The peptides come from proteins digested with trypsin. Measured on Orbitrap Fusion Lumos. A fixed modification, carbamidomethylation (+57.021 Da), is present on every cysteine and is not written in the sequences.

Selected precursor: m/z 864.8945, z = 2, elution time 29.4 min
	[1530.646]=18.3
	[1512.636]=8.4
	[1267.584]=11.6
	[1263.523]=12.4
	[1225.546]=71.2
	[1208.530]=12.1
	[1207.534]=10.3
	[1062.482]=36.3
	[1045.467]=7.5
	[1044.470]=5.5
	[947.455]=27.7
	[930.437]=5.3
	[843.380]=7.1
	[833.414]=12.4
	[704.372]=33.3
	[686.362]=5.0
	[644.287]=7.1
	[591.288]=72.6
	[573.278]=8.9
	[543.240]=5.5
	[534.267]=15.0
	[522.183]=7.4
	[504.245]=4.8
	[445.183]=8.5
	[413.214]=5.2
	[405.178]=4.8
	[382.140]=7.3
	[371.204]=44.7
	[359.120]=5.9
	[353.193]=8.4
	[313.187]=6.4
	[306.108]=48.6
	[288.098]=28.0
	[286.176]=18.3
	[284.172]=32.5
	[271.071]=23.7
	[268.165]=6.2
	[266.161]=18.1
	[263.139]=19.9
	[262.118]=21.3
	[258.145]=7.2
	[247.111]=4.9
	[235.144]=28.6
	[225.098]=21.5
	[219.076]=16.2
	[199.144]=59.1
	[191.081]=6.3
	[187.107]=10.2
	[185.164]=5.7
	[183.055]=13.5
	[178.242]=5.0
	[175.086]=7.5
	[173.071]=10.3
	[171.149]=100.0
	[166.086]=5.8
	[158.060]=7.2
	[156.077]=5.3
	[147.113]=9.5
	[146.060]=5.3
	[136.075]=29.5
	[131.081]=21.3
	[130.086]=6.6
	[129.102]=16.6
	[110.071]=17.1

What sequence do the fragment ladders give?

Precursor at m/z 864.8945 and 2+, hence neutral mass 1727.774 Da.

The y-ion series, read from the C-terminus, with a start of 19.018 (water plus a proton):
y1 147.113: +128.095 = K
y2 284.172: +137.059 = H
y3 371.204: +87.032 = S
y4 534.267: +163.063 = Y
y5 591.288: +57.021 = G
y6 704.372: +113.084 = L/I
y7 833.414: +129.042 = E
y8 947.455: +114.041 = N
y9 1062.482: +115.027 = D
y10 1225.546: +163.064 = Y
y ion 1530.646: +305.100 = residues left unassigned
Interval from the last y ion to the full peptide (MH+): 198.14 = maybe V + V

b series, N-terminal residue first, counted from a proton (1.007):
b2 199.144: +198.137 = maybe V + V
b3 286.176: +87.032 = S
b ion 504.245: +218.069 = possibly A + M(+15.99), or M + S (order not shown)

Reading, N- to C-terminus: <198.137>S<218.069>YDNELGYSHK (unresolved stretches are given as masses). Read L as L or I.

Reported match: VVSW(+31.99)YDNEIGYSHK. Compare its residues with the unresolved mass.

198.137 = VV (calculated 198.137)
218.069 = W(+31.99) (calculated 218.069)
The peptide's calculated mass is 1727.779 Da.

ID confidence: fairly high
Peak identities: 147.113 -> y1; 284.172 -> y2; 371.204 -> y3; 534.267 -> y4; 591.288 -> y5; 704.372 -> y6; 833.414 -> y7; 947.455 -> y8; 1062.482 -> y9; 1225.546 -> y10; 1530.646 -> y12; 199.144 -> b2; 286.176 -> b3; 504.245 -> b4; 129.102 -> y1-H2O; 130.086 -> y1-NH3; 266.161 -> y2-H2O; 353.193 -> y3-H2O; 573.278 -> y5-H2O; 686.362 -> y6-H2O; 930.437 -> y8-NH3; 1044.470 -> y9-H2O; 1207.534 -> y10-H2O; 1208.530 -> y10-NH3; 1512.636 -> y12-H2O; 268.165 -> b3-H2O; 171.149 -> a2; 187.107 -> internal VS; 225.098 -> internal SH; 288.098 -> internal SW(+31.99)-H2O; 306.108 -> internal SW(+31.99); 359.120 -> internal DNE; 382.140 -> internal W(+31.99)Y; 405.178 -> internal VSW(+31.99); 445.183 -> internal GYSH; 522.183 -> internal YDNE; 110.071 -> H immonium; 136.075 -> Y immonium